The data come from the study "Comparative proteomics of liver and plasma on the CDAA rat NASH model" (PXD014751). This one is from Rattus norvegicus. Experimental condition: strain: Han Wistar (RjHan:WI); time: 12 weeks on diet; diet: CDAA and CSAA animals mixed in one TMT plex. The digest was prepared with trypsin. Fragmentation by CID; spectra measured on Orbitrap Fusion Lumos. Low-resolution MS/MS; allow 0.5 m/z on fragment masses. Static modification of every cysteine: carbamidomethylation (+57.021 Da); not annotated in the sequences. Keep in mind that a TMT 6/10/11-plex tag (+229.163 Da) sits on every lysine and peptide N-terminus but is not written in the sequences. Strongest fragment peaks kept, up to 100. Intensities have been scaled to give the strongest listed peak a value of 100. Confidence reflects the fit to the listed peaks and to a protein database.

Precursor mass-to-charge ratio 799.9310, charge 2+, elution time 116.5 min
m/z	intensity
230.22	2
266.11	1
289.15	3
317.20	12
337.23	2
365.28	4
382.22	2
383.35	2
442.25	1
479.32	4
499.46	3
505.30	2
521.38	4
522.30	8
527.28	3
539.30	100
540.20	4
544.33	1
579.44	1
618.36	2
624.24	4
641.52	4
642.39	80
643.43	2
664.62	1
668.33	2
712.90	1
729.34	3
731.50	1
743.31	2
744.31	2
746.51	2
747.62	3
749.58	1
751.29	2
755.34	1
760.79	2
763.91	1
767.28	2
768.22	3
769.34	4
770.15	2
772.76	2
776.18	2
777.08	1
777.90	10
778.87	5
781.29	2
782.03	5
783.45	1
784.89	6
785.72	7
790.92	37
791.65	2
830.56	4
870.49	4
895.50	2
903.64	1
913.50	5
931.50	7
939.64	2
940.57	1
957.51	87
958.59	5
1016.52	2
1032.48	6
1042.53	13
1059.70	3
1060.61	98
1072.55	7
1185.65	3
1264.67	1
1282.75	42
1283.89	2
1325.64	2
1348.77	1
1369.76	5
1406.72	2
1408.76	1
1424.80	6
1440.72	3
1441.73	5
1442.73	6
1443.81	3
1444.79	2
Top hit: SPLDSTTEPPAVR
Confidence: 99%
Modified residues: only the fixed ones; Molecular formula: C66[13C]4H116N17[15N]O24; Error: -2.5 ppm; Protein match: SEC24 homolog C, COPII coat complex component (Sec24c, A0A0G2K626); Protein positions: 981-993; Organism: Rattus norvegicus
Fragment annotation: a(1) = 289.15, b(1) = 317.20, y(4) = 442.25, y(9)^2 = 479.32, a(3) = 499.46, y(5)-18 = 521.38, y(5)-17 = 522.30, b(3) = 527.28, y(5) = 539.30, y(5)+i = 540.20, b(4) = 642.39, b(4)+i = 643.43, b(5) = 729.34, y(7) = 769.34, y(7)+i = 770.15, p-18^2 = 790.92, b(6) = 830.56, y(8) = 870.49, b(7)-18 = 913.50, b(7) = 931.50, y(9)-18 = 939.64, y(9) = 957.51, y(9)+i = 958.59, b(8)-18 = 1042.53, b(8) = 1060.61, y(10) = 1072.55, y(11) = 1185.65, y(12) = 1282.75, y(12)+i = 1283.89, b(11) = 1325.64, b(12) = 1424.80